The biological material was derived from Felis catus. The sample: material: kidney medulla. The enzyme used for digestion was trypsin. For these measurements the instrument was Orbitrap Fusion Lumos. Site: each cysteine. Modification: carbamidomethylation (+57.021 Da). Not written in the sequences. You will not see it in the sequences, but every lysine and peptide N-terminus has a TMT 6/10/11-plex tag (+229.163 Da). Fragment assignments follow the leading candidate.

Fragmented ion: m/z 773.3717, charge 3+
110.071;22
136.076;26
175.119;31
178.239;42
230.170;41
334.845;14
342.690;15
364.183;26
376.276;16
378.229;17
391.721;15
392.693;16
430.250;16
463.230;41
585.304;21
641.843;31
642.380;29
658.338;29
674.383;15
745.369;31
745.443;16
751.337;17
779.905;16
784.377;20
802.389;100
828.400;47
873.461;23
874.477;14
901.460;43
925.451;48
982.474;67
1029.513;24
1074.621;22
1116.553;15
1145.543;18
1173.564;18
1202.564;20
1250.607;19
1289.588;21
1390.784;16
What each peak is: 175.119 y1+ +R, 828.400 y7+, 925.451 y8+ +P, 463.230 y8++, 982.474 y9+ +G, 1145.543 y10+ +Y, 1202.564 y11+ +G, 1289.588 y12+ +S, 430.250 b2+ +AE, 658.338 b4+ +NN, 745.369 b5+ +S, 802.389 b6+ +G, 901.460 b7+ +V, 1029.513 b9+ +GA, 1116.553 b10+ +S, 1173.564 b11+ +G, 784.377 b6-H2O+, 873.461 a7+, 136.076 immonium Y, 230.170 intact tag
Candidates:
- AENNSGVGASGYGPPGPTWDR: 0.99
Mods: only the fixed ones
Molecular formula: C97[13C]4H149N28[15N]O34
Theoretical neutral mass: 2317.0926 Da
Mass error: +0.3 ppm
Bonds covered: 12 of 20
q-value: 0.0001
Source protein: RNA helicase (DHX9, A0ABI7WE28)
Residues: 122-142
Organism: Felis catus